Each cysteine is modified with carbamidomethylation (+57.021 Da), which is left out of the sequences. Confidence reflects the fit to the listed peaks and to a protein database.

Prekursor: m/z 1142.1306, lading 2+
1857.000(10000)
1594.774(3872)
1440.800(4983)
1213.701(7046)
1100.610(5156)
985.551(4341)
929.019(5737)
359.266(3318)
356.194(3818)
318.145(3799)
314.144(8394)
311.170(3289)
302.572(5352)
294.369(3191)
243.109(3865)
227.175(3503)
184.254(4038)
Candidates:
* ALNGAPGYVNLLDALNAWALVK (fairly confident, 90%)
Modified residues: none
Elemental formula: C106H167N27O29
Theoretical neutral mass: 2282.2423 Da
Bonds covered: 5 of 21
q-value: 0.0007
Measured neutral mass: 2282.247 Da
Ions assigned: 1213.701 is y11; 929.019 is y17++; 1100.610 is y10; 243.109 is int NGA; 356.194 is b4; 318.145 is int PGY; 227.175 is int LL; 359.266 is y3

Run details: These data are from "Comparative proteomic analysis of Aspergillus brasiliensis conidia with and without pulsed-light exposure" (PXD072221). The sample derives from Aspergillus brasiliensis CBS 101740. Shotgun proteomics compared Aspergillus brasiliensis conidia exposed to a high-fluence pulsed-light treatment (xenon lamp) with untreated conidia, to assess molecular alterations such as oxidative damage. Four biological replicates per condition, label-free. Recorded for this sample: strain: CBS 101740; material: conidia; treatment: untreated control; dose: 0 J/cm2. The enzyme used for digestion was trypsin. What were the spectra measured on? Q Exactive HF.